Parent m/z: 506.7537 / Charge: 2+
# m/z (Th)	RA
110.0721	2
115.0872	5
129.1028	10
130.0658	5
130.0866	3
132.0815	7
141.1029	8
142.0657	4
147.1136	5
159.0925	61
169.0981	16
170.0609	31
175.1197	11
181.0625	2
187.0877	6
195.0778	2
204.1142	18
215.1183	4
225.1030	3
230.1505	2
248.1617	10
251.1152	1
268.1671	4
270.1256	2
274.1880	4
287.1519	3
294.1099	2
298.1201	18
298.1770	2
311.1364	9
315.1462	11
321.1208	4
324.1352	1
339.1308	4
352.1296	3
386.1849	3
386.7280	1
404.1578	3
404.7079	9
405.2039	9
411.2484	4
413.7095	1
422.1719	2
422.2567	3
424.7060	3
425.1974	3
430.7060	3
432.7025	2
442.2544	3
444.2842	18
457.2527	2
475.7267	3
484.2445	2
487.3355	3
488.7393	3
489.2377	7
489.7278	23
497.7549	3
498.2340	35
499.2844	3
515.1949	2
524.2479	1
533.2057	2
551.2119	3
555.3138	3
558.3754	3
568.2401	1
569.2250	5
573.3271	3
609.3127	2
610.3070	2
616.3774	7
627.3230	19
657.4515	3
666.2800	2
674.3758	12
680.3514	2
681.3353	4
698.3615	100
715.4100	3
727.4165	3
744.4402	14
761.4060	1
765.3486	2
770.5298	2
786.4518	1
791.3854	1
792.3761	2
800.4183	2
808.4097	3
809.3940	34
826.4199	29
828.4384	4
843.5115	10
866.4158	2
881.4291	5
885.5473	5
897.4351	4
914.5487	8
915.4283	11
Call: WQAESHVR
Probability: 0.99
Elemental formula: C44H65N15O13 | Bonds covered: 6 of 7 | Observed mass: 1011.493 Da | Cleavage: one end was not made by the enzyme
Assignments: 110.07 (imm. H), 159.09 (imm. W), 175.12 (y1), 274.19 (y2), 287.15 (a2), 298.12 (b2-17), 315.15 (b2), 386.18 (b3), 404.71 (y7-18^2), 405.20 (y7-17^2), 411.25 (y3), 413.71 (y7^2), 609.31 (y5-18), 627.32 (y5), 680.35 (y6-18), 681.34 (y6-17), 698.36 (y6), 808.41 (y7-18), 809.39 (y7-17), 826.42 (y7)

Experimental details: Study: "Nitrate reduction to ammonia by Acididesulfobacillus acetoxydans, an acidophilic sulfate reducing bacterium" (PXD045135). The sample was prepared from Acididesulfobacillus acetoxydans. Digestion was done with trypsin. Acquisition: HCD on Orbitrap Exploris 480.